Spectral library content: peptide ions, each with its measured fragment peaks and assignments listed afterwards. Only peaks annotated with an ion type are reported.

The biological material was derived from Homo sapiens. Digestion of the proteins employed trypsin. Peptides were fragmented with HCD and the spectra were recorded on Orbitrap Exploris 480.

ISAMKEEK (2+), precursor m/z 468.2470
129.103  33 [y1-H2O], 130.087  7 [y1-NH3], 131.082  5 [int SA-CO], 147.113  12 [y1], 159.077  4 [int SA], 173.129  28 [a2],
183.114  7 [b2-H2O], 201.124  19 [b2], 254.151  8 [b3-H2O], 258.146  10 [y2-H2O], 260.143  6 [int MK], 272.162  2 [b3],
276.157  10 [y2], 332.670  2 [y5^2], 368.190  11 [y6^2], 387.189  7 [y3-H2O], 405.200  8 [y3], 411.706  37 [y7^2],
460.223  5 [int AMKE], 533.293  12 [y4], 642.328  2 [b6-H2O], 660.342  4 [b6], 664.334  19 [y5], 717.363  2 [y6-H2O],
735.372  40 [y6], 804.394  5 [y7-H2O], 822.404  100 [y7]
Confidence: 99%